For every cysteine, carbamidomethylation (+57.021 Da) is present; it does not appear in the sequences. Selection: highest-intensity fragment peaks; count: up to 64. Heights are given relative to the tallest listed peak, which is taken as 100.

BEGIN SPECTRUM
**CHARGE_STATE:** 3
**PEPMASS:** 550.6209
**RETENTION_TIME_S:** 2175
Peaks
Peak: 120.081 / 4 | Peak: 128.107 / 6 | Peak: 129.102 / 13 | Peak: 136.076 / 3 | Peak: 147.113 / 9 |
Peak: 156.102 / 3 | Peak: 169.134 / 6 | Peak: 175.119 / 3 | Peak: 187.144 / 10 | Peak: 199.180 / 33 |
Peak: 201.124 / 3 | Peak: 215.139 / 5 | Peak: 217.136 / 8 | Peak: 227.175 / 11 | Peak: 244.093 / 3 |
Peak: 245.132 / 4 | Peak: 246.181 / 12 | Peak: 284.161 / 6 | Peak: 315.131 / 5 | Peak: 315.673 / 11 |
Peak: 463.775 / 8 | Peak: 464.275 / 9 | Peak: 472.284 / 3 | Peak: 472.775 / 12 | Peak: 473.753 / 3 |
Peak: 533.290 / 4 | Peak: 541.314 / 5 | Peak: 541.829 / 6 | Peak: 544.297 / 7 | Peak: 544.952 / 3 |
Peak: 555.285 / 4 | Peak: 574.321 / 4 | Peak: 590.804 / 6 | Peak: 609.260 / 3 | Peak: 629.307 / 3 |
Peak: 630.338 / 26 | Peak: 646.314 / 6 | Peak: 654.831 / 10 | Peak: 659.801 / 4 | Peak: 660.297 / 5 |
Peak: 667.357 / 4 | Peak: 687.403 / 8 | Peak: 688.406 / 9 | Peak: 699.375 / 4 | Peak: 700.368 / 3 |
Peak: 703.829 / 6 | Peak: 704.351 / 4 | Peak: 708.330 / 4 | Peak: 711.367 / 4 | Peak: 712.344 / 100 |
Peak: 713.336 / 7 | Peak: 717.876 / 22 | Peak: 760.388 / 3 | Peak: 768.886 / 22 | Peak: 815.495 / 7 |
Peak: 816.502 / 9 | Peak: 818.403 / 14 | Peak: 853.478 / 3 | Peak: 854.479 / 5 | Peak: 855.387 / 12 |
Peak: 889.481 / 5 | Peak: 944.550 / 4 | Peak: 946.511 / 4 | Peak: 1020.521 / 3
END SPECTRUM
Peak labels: 175.119 y1 +R | 533.290 y4 +MNI | 630.338 y5 +P | 315.673 y5^2 | 818.403 y7 +GM | 946.511 y8 +K | 473.753 y8^2 | 555.285 y9^2 +Y | 590.804 y10^2 +A | 654.831 y11^2 +Q | 712.344 y12^2 +D | 768.886 y13^2 +I | 227.175 b2 +LI | 889.481 b8 | 1020.521 b9 +M | 646.314 y11-17^2 | 703.829 y12-17^2 | 199.180 a2 | 544.952 parent-17^3 | 244.093 internal DQ | 315.131 internal DQA | 136.076 imm Y
Putative peptide: LIDQAYKGMPMNIR (confidence 0.99)
Molecular formula: C72H120N20O20S2; Calculated mass: 1648.8429 Da; Mass error: -1.2 ppm; Cleavages seen: 11 of 13; Precursor neutral mass: 1648.841 Da

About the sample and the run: Sample conditions: run type: standard. MS/MS fragmentation: HCD. Sample: chemically synthesised peptides.